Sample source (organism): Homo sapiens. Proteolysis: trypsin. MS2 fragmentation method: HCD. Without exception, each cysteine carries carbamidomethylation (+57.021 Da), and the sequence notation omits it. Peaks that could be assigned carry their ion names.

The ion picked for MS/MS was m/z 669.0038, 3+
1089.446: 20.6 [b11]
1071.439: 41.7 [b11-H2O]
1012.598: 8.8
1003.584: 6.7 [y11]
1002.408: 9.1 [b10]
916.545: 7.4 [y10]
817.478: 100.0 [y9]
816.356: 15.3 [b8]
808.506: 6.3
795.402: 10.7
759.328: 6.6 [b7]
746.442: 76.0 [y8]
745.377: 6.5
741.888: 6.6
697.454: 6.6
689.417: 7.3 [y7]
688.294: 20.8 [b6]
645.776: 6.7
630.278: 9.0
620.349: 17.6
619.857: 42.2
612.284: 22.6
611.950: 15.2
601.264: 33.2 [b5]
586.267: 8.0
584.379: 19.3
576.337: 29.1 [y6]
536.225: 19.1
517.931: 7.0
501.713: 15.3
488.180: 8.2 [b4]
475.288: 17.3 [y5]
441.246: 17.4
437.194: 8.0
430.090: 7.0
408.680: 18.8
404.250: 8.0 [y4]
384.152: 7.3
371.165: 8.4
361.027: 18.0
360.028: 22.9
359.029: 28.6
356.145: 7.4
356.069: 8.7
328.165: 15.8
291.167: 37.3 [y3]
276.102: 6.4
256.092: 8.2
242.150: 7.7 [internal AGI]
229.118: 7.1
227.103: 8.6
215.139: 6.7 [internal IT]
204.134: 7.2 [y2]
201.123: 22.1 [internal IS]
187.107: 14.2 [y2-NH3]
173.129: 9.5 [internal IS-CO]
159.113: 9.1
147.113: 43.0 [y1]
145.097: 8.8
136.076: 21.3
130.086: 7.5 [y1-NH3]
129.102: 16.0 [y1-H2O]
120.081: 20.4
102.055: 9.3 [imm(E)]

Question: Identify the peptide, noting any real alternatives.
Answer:
1. PQDM(+15.99)ISAGGESVAGITAISGK, probability 0.99

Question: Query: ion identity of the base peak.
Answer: m/z 817.478, ion y9, the last 9 residues (AGITAISGK), charge 1+.

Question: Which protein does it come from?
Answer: Calpastatin (CAST, P20810), residues 103 to 123.